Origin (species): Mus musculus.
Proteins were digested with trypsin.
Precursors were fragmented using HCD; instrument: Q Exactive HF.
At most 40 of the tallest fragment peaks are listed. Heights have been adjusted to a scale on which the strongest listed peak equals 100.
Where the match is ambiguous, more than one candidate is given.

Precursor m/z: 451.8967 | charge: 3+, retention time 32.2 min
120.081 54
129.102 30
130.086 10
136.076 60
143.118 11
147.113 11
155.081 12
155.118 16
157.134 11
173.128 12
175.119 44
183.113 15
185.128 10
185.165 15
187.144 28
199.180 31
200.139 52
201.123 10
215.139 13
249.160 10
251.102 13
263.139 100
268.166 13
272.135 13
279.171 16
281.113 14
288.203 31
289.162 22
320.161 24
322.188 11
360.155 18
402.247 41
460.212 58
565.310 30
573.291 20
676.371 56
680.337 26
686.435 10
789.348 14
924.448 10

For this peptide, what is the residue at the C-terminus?
R (arginine).

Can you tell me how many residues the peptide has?
Residues: 11.

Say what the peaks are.
136.08 imm Y; 175.12 y1; 272.14 y2-NH3; 289.16 y2; 402.25 y3; 460.21 b4; 565.31 y4; 680.34 y5

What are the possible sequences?
SRTDLTDYLNR
Reliability: confident, 99%
Other possibilities: none found

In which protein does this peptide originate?
Cytochrome b-c1 complex subunit 1, mitochondrial (Uqcrc1, Q9CZ13), residues 212 to 222.

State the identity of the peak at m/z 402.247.
m/z 402.247: y3, the last 3 residues (LNR), charge 1+.

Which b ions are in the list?
b4.

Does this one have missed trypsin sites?
Yes, 1; the enzyme did not cut after R2.